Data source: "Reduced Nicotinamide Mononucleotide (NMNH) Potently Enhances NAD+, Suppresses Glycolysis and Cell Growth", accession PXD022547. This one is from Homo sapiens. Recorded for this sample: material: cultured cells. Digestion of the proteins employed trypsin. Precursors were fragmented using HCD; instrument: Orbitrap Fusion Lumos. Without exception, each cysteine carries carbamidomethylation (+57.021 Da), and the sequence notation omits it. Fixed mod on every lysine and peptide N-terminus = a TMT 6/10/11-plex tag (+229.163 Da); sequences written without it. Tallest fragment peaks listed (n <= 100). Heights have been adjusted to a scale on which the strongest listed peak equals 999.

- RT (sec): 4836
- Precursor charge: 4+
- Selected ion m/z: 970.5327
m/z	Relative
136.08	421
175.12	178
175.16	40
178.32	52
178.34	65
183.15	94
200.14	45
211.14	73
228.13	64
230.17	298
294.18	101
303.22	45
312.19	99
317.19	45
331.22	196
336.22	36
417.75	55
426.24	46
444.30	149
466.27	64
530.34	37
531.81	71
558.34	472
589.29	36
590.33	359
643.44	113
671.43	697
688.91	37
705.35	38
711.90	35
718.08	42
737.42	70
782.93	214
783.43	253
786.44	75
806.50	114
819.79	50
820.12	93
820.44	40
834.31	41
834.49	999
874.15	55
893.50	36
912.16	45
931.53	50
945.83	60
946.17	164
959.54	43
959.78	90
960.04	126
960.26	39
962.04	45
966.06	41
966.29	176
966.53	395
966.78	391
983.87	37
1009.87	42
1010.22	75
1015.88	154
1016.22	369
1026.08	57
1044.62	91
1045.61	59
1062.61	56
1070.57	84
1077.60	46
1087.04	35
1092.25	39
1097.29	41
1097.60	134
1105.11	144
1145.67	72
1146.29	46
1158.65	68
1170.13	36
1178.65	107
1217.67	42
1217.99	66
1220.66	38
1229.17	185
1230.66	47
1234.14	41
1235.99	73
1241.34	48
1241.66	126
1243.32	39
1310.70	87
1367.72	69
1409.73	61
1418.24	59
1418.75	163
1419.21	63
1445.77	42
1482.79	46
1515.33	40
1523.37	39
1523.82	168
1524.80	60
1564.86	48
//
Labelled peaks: y(1) +R = 175.12 | y(3) +AA = 317.19 | y(6) +SSV = 590.33 | y(7) +D = 705.35 | y(8) +K = 1062.61 | y(8)^2 = 531.81 | y(12) = 1564.86 | y(12)^2 = 782.93 | y(14)^2 +KE = 1026.08 | y(15)^3 +T = 718.08 | y(16)^2 +G = 1105.11 | y(17)^2 +F = 1178.65 | y(18)^2 +T = 1229.17 | y(18)^3 = 819.79 | y(19)^2 +Y = 1310.70 | y(19)^3 = 874.15 | y(20)^2 +N = 1367.72 | y(20)^3 = 912.16 | y(21)^2 +T = 1418.24 | y(21)^3 = 945.83 | y(23)^3 +PL = 1015.88 | b(1) +T = 331.22 | b(2) +I = 444.30 | b(3) +N = 558.34 | b(4) +L = 671.43 | b(5) +Y = 834.49 | b(6) +P = 931.53 | b(7) +L = 1044.62 | b(8) +T = 1145.67 | b(11) +NYT = 1523.82 | y(17)-NH3^2 = 1170.13 | y(18)-NH3^2 = 1220.66 | y(21)-NH3^2 = 1409.73 | a(1) = 303.22 | a(3) = 530.34 | a(4) = 643.44 | a(5) = 806.50 | precursor-NH3^4 = 966.29 | internal-PL-CO = 183.15 | internal-IN-CO = 200.14 | internal-PL = 211.14 | internal-IN = 228.13 | internal-PLT-H2O = 294.18 | internal-PLT = 312.19 | internal-PLTN = 426.24 | internal-PLTNY = 589.29 | immonium Y = 136.08 | cleaved tag = 230.17 | y(12)^2 13C = 783.43 | y(18)^3 13C = 820.12 | y(21)^3 13C = 946.17 | precursor-NH3^4 13C = 966.53 | precursor-NH3^4 13C2 = 966.78 | y(23)^3 13C = 1016.22
Call: TINLYPLTNYTFGTKEPLYEKDSSVAAR 0.99
Precursor mass error: -1.5 ppm
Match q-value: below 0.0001
Organism: Homo sapiens
Residues the ladder does not order: K15-E16, P17-E20, S23-V25